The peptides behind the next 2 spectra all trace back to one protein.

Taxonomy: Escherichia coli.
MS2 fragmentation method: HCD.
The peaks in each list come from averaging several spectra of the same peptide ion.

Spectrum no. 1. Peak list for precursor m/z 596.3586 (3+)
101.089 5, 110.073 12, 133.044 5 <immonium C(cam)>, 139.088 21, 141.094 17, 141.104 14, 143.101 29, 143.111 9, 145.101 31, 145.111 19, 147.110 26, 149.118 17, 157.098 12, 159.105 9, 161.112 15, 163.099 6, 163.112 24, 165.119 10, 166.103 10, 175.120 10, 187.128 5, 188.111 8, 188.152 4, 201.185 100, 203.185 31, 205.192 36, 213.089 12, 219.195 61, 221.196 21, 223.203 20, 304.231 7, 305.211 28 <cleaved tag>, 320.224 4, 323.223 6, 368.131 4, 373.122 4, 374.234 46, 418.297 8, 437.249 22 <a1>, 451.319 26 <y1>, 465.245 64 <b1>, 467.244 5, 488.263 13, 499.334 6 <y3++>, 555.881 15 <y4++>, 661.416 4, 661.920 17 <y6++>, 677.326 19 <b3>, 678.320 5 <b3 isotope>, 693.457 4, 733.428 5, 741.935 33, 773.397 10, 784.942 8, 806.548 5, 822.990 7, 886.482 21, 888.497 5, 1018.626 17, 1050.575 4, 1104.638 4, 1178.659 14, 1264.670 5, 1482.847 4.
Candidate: (itraq8)-C(cam)PDINK(itraq8)K(itraq8) (99%)

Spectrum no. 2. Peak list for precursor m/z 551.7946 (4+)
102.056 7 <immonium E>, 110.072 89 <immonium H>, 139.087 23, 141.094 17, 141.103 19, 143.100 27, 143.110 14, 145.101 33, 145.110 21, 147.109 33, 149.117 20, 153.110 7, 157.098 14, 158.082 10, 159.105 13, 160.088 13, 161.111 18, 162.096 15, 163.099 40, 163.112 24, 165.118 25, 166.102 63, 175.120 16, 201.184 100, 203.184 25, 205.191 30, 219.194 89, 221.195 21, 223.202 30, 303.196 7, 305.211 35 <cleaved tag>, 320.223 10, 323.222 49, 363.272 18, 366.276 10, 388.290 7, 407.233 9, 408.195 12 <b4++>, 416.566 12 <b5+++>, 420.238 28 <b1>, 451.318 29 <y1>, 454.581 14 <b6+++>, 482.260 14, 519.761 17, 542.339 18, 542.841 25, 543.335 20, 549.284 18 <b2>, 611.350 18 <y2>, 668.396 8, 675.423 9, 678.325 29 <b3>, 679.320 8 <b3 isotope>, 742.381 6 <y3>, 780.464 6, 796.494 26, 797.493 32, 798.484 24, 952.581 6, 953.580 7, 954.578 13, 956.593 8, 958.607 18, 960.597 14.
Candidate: (itraq8)-DEEHK(itraq8)NTMC(cam)K(itraq8) (99%)

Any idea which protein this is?
Uncharacterized protein YbgS (ybgS, P0AAV6).

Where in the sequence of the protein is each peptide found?
DEEHKNTMCK (87-96), CPDINKK (100-106).

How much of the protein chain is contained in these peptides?
Out of 126 residues, 17; that is 13%.